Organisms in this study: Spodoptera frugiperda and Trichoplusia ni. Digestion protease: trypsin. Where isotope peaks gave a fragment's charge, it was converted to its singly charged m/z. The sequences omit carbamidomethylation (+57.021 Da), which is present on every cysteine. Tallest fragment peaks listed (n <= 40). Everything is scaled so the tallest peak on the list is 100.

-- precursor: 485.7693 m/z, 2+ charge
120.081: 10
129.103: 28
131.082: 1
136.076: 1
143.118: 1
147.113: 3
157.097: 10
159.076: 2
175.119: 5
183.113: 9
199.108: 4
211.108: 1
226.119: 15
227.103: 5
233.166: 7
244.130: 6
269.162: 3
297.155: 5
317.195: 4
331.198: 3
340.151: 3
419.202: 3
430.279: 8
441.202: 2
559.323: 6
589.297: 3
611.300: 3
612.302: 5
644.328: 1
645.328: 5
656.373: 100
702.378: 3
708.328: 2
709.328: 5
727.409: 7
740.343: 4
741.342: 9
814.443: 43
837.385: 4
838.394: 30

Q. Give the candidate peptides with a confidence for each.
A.
#1 GVSAPELAAR [99%]

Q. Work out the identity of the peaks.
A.
- 129.103: a2
- 131.082: internal SA-CO
- 157.097: b2
- 159.076: internal SA
- 175.119: y1
- 199.108: internal PE-CO
- 226.119: b3-H2O
- 227.103: internal PE
- 244.130: b3
- 297.155: b4-H2O
- 317.195: y3
- 430.279: y4
- 559.323: y5
- 656.373: y6
- 727.409: y7
- 814.443: y8